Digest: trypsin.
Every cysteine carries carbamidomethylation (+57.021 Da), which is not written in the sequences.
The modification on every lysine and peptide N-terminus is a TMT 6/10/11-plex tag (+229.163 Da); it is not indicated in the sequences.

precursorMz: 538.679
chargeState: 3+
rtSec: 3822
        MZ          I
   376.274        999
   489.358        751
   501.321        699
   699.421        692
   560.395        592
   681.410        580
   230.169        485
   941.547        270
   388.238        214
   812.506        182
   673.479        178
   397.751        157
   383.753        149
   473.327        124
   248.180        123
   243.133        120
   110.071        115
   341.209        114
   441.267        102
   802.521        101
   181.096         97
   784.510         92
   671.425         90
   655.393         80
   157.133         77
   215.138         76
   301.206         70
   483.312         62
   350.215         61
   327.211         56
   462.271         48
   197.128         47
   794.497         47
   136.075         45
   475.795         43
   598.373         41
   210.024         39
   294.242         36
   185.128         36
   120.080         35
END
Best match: ASLPTIELALK
Conf.: high, 99%
Not ruled out: none found
PTMs: only the fixed ones | Chemical formula: C69[13C]8H134N14[15N]2O20 | Monoisotopic mass: 1613.0169 Da | Neutral mass: 1613.015 Da
Interpreted peaks: 157.13 is internal-LA-CO, 185.13 is internal-LA, 197.13 is internal-TI-H2O, 215.14 is internal-TI, 230.17 is tag ion, 243.13 is internal-IE, 301.21 is b1, 376.27 is y1, 388.24 is b2, 473.33 is a3, 483.31 is b3-H2O, 489.36 is y2, 501.32 is b3, 560.40 is y3, 598.37 is b4, 671.43 is a5, 673.48 is y4, 681.41 is b5-H2O, 699.42 is b5, 784.51 is y5-H2O, 794.50 is b6-H2O, 802.52 is y5, 812.51 is b6, 941.55 is b7